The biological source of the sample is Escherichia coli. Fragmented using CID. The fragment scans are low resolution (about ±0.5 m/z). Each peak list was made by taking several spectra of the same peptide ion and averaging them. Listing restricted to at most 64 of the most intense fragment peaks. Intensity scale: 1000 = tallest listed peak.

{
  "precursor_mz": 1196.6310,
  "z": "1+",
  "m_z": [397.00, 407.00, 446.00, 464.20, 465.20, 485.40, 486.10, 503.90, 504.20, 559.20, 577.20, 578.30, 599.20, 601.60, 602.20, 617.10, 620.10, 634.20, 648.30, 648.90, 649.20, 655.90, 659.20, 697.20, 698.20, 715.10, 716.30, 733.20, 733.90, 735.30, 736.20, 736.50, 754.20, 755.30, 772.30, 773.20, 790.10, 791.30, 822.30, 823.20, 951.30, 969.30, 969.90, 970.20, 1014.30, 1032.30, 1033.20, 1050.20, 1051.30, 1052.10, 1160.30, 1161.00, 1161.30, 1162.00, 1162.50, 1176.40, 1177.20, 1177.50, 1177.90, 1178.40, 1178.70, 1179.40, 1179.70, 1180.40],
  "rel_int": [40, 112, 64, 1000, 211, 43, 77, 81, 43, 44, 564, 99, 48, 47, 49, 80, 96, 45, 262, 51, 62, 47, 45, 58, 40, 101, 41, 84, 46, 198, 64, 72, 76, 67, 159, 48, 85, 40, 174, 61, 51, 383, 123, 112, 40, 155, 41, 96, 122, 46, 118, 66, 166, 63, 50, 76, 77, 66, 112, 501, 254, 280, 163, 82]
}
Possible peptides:
1) VQFSSAIGPYK - 99%
PTMs: none; Molecular formula: C56H85N13O16; Calculated mass: 1195.6237 Da; Share of listed intensity explained: 56%; Bonds covered: 7 of 10; Protein match: NADP-specific glutamate dehydrogenase (gdhA, P00370); Stretches of unproven order: V1-Q2, P9-K11
Peak assignments: y3 at 407.00; y4 at 464.20; y4 M+1 at 465.20; y5 at 577.20; y5 M+1 at 578.30; b6 at 620.10; y6 at 648.30; b7-H2O at 715.10; b7 at 733.20; y7 at 735.30; y7 M+1 at 736.20; b8-H2O at 772.30; b8-H2O M+1 at 773.20; b8 at 790.10; y8 at 822.30; y8 M+1 at 823.20; y9 at 969.30; b10-H2O at 1032.30; b10-H2O M+1 at 1033.20; prec-H2O at 1178.40